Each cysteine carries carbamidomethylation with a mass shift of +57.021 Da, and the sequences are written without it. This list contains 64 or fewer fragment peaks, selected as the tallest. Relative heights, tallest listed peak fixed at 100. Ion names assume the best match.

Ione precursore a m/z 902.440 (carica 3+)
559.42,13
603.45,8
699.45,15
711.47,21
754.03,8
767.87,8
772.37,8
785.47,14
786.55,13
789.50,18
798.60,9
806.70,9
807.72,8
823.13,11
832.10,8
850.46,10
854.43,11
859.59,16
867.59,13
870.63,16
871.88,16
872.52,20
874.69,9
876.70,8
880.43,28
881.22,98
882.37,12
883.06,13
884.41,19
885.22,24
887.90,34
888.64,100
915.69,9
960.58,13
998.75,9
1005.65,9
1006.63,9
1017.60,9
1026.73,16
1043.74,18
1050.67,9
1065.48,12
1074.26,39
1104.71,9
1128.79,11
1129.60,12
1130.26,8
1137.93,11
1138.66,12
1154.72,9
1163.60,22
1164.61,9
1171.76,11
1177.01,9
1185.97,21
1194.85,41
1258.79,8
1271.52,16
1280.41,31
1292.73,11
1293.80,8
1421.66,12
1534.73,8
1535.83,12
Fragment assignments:
y4+	559.42
y7+ +ENL	915.69
y8+ +Q	1043.74
y9+ +Q	1171.76
y12++ +EEL	772.37
b8+	1050.67
b9+ +I	1163.60
b10+ +E	1292.73
b11+ +E	1421.66
b11++	711.47
b12+ +L	1534.73
b12++	767.87
b13++ +Q	832.10
b15++ +QE	960.58
b16++ +N	1017.60
b17++ +L	1074.26
b19++ +QL	1194.85
b20++ +K[Carbamyl]	1280.41
y8-NH3+	1026.73
y9-NH3+	1154.72
b13-H2O++	823.13
b9+ iso1	1164.61
b10+ iso1	1293.80
Leading candidate: DYETFHQEIEELQQENLQLK[Carbamyl]K
ID confidence: fairly high, 90%
Modifications: carbamylation on K20 | Formula: C118H181N31O42 | Monoisotopic mass: 2704.2980 Da | Bonds covered: 12 of 20 | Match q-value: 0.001 | Organism: Bacillus subtilis

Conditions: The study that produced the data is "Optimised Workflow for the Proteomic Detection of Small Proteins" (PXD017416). The sample derives from Bacillus subtilis subsp. subtilis str. 168. Sample conditions: strain: 168 trp+; material: cells; extract: Lys-C digest; method: LTQ Orbitrap Elite, CID. Fragment ions were generated by CID. Fragment masses are of low resolution, good to about 0.5 m/z.